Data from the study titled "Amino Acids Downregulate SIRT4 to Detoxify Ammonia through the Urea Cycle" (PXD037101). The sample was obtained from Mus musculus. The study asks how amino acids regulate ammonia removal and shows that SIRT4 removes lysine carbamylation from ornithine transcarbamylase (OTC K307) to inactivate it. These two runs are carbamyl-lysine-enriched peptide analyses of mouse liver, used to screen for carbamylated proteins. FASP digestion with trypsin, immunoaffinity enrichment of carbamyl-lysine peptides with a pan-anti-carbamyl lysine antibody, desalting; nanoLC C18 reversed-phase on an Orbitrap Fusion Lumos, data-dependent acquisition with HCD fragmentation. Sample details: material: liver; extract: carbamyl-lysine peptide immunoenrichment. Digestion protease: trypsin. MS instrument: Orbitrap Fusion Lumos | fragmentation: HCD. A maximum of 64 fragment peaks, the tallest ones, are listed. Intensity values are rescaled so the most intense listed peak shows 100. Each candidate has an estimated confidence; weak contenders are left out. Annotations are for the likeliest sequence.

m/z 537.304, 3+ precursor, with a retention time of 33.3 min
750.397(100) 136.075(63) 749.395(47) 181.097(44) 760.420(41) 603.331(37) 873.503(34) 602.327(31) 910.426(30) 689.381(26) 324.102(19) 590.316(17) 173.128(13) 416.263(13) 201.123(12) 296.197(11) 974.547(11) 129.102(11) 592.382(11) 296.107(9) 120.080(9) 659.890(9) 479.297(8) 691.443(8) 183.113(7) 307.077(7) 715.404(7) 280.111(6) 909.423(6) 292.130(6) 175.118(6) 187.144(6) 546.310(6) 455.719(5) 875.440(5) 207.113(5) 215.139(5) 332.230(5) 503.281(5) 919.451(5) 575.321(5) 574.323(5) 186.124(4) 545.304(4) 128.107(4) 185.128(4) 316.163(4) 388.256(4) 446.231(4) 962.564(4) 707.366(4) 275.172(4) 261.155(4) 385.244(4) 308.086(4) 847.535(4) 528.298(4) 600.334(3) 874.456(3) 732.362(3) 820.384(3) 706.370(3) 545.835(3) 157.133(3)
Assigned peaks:
ion	m/z
immonium F	120.080
y1-18	129.102
immonium Y	136.075
b2	292.130
y2	332.230
y3	479.297
y9^2+	545.835
y4	592.382
y11^2+	659.890
y5	691.443
y12-17^2+	715.404
b7	820.384
y7	847.535
b8	919.451
y8	962.564
Shortlist:
1) YQLDKDGVVLFK[Carbamidomethyl]K - moderate
2) YQLDKDGVVLFKK[Carbamidomethyl] - very low
The fragments leave the site open.